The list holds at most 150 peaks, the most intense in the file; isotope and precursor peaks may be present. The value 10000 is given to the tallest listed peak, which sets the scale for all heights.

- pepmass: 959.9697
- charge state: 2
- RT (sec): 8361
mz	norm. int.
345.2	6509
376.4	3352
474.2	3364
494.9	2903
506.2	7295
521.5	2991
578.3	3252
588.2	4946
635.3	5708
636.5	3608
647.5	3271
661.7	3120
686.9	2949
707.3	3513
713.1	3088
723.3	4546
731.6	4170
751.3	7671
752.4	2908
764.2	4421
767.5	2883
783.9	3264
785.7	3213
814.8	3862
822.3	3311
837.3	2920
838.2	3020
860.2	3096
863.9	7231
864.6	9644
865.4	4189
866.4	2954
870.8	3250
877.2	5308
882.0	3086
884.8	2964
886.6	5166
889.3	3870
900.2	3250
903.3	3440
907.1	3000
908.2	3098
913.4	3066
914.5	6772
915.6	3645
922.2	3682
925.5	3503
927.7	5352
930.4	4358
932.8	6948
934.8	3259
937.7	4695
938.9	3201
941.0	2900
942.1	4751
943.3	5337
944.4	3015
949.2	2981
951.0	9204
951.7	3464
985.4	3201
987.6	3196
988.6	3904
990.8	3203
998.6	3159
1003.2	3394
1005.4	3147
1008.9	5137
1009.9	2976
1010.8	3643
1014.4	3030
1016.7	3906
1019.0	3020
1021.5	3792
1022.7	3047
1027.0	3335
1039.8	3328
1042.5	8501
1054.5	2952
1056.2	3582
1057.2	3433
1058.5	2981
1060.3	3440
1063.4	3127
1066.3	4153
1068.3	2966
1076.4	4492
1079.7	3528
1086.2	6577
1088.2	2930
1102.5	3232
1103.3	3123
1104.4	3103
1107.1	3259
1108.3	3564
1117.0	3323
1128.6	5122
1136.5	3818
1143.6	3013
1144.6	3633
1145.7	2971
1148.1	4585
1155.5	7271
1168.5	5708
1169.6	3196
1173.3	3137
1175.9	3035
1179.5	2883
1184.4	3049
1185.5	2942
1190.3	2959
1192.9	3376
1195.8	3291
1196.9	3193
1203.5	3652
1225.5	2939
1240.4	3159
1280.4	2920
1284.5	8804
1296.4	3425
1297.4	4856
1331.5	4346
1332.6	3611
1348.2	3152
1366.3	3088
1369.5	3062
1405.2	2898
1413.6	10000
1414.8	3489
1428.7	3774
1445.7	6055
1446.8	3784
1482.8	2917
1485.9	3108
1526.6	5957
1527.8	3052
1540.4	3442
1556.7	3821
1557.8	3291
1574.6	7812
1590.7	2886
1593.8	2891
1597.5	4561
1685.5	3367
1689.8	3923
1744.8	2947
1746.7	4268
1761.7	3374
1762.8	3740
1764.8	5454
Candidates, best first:
1) (tmt)-DENYYQLEELAFR [very strong, 99%]
Modified residues: a TMT 6/10/11-plex tag on the N-terminus
Formula: C84[13C]4H128N19[15N]O28
Theoretical neutral mass: 1917.9311 Da
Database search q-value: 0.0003
Protein's organism: Homo sapiens
Observed mass: 1917.925 Da
Residues the ladder does not order: A11-F12
Ions assigned: 345.2 b(1), 474.2 b(2), 506.2 y(4), 588.2 b(3), 635.3 y(5), 751.3 b(4), 752.4 b(4) iso1, 764.2 y(6), 877.2 y(7), 914.5 b(5), 915.6 b(5) iso1, 951.0 precursor-18^2+, 1005.4 y(8), 1042.5 b(6), 1155.5 b(7), 1168.5 y(9), 1169.6 y(9) iso1, 1284.5 b(8), 1331.5 y(10), 1332.6 y(10) iso1, 1413.6 b(9), 1445.7 y(11), 1446.8 y(11) iso1, 1526.6 b(10), 1574.6 y(12), 1744.8 b(12)

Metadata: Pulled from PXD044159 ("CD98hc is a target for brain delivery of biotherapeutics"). Species: Homo sapiens. Digestion enzyme: trypsin. The instrument in this experiment was Orbitrap Fusion; ions were fragmented by CID. MS2 resolution: low (0.5 m/z tolerance).